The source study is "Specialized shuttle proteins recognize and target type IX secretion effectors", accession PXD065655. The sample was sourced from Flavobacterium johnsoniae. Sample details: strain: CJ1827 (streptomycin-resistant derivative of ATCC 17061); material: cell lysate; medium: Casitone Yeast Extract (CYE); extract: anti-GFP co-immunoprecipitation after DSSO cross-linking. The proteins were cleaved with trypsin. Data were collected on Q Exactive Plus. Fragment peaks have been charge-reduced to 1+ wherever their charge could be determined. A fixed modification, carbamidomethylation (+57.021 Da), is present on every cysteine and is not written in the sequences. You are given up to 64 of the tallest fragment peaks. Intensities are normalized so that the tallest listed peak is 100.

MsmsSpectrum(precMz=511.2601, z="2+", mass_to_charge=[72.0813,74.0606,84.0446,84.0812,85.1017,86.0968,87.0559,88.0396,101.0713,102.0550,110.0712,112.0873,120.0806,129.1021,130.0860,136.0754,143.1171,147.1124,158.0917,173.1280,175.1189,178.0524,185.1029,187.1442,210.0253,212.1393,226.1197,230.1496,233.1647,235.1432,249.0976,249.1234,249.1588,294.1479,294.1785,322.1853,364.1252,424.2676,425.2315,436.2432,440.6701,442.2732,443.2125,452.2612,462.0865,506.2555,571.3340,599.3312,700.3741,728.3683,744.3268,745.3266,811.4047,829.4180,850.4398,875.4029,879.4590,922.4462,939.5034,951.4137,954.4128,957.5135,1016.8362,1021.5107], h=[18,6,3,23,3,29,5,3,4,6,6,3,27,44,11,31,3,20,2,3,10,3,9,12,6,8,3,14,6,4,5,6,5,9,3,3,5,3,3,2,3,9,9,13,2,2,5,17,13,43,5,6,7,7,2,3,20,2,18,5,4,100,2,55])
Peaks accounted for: y1 +K (147.1124); y2 +M(+15.99) (294.1479); b1 +(+27.99)-R (185.1029); b4 +PGI (452.2612); b5 +F (599.3312); b6 +E (728.3683); b7 +M(+15.99) (875.4029); y1-H2O (129.1021); y1-NH3 (130.0860); y2-CH4SO (230.1496); b7-CH4SO (811.4047); a4 (424.2676); a5 (571.3340); a6 (700.3741); parent (1021.5107); immonium E-H2O (84.0446); immonium K-NH3 (84.0812); immonium L/I (86.0968); immonium E (102.0550); immonium R-NH3 (112.0873); immonium F (120.0806)
Likeliest peptide: (+27.99)-RPGIFEM(+15.99)K
Probability correct: 0.80
Could also be: none